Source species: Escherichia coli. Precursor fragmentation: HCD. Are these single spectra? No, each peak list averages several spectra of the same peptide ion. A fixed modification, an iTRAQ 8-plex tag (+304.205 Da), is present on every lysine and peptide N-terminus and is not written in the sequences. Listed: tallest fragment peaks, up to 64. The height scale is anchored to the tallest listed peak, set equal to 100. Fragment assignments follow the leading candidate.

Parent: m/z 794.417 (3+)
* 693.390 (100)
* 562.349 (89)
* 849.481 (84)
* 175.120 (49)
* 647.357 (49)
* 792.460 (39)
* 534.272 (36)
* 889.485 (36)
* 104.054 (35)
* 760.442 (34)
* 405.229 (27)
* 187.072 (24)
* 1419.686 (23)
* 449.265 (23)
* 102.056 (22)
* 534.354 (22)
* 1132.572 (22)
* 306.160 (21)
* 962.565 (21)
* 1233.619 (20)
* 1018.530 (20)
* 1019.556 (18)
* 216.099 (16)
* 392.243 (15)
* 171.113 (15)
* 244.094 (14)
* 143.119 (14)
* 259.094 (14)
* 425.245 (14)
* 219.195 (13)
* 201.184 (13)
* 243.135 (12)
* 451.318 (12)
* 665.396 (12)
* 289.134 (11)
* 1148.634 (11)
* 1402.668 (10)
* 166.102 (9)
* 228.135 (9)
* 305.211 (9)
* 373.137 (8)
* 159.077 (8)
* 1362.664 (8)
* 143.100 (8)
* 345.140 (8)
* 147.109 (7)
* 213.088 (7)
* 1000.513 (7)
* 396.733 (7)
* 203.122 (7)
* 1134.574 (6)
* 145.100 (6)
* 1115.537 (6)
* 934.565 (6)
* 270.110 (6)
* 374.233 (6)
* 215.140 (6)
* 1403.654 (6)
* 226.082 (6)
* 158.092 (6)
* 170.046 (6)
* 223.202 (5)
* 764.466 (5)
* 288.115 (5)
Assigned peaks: 175.120 -> y1, 306.160 -> y2, 405.229 -> y3, 534.272 -> y4, 647.357 -> y5, 760.442 -> y6, 889.485 -> y7, 1018.530 -> y8, 1132.572 -> y9, 1233.619 -> y10, 1362.664 -> y11, 1419.686 -> y12, 392.243 -> b1, 449.265 -> b2, 562.349 -> b3, 693.390 -> b4, 792.460 -> b5, 849.481 -> b6, 962.565 -> b7, 1148.634 -> b9, 158.092 -> y1-NH3, 289.134 -> y2-NH3, 1000.513 -> y8-H2O, 1115.537 -> y9-NH3, 1402.668 -> y12-NH3, 534.354 -> a3, 665.396 -> a4, 764.466 -> a5, 934.565 -> a7, 143.119 -> int(GL-CO), 159.077 -> int(GE-CO), 171.113 -> int(GL), 187.072 -> int(GE), 215.140 -> int(EI-CO), 216.099 -> int(TN), 226.082 -> int(NE-H2O), 228.135 -> int(GLG), 243.135 -> int(EI), 244.094 -> int(NE), 259.094 -> int(EE), 345.140 -> int(ETN), 373.137 -> int(NEE), 102.056 -> immonium E, 104.054 -> immonium M, 305.211 -> cleaved tag, 1403.654 -> y12-NH3+i
Match: SGLMVGLGETNEEIIEVMR [almost certain, 99%]
Explained intensity: 87%; Protein match: Lipoyl synthase (lipA, P60716); Species: Escherichia coli